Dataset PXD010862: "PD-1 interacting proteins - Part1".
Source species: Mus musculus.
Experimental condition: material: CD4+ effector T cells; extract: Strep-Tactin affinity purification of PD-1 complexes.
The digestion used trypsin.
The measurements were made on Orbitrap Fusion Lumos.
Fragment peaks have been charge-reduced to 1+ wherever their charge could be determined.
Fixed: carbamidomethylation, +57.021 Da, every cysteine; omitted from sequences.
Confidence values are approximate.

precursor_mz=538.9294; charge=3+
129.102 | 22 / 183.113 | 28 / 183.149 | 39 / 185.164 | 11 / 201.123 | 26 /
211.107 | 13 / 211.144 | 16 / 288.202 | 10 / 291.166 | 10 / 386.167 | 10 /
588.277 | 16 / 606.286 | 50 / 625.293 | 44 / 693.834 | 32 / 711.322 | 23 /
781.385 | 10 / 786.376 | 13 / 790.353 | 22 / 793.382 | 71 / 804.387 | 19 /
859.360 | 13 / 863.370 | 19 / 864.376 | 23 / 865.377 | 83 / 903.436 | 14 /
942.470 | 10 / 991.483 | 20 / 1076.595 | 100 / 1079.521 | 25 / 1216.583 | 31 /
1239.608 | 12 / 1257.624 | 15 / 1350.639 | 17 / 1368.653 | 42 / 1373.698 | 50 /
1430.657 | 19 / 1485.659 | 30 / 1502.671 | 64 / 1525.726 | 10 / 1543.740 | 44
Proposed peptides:
* EVEERPAPTPW[Dioxidation]GSK 40%
* something unlisted 60%
Observed mass: 1613.766 Da
Interpreted peaks: 129.102 y1-H2O, 201.123 a2, 211.107 b2-H2O, 291.166 y3, 588.277 y5-H2O, 606.286 y5, 625.293 b5-H2O, 693.834 y12^2+, 786.376 y7-H2O, 793.382 b7-H2O, 804.387 y7, 991.483 b9-H2O, 1239.608 y11-H2O, 1257.624 y11, 1368.653 y12-H2O